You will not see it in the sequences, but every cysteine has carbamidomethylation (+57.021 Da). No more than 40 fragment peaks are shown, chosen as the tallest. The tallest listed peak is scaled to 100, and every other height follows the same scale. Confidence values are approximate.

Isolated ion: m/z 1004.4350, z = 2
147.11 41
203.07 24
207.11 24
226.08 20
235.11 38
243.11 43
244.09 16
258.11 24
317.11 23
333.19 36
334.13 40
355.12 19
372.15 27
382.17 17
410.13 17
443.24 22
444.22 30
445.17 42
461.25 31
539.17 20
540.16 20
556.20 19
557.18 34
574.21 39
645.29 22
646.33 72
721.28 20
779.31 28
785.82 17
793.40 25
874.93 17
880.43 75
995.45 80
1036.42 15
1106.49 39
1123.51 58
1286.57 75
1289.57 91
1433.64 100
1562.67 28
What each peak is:
* 147.11 = y1
* 203.07 = b2
* 207.11 = int(SF-CO)
* 235.11 = int(SF)
* 243.11 = int(NQ)
* 244.09 = int(QD)
* 258.11 = int(QE)
* 317.11 = b3
* 333.19 = y2
* 372.15 = int(NQE)
* 443.24 = y3-H2O
* 444.22 = y3-NH3
* 445.17 = b4
* 461.25 = y3
* 556.20 = b5-H2O
* 557.18 = b5-NH3
* 574.21 = b5
* 646.33 = y5
* 721.28 = b6
* 793.40 = y6
* 880.43 = y7
* 995.45 = y8
* 1106.49 = y9-NH3
* 1123.51 = y9
* 1286.57 = y10
* 1433.64 = y11
* 1562.67 = y12
Leading candidate: SDNQEFYQDSFGQQWK isolated at M+1 (prob. 90%)
Chemical formula: C89H119N23O31
Calculated mass: 2005.8442 Da
Intensity explained: 76%
Observed mass: 2006.855 Da (M+1 peak)

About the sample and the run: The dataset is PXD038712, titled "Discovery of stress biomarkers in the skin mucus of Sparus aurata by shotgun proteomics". The sample was obtained from Sparus aurata. Sample conditions: material: skin mucus; treatment: hypoxia. The protein sample was treated with trypsin for digestion. Spectra from Q Exactive.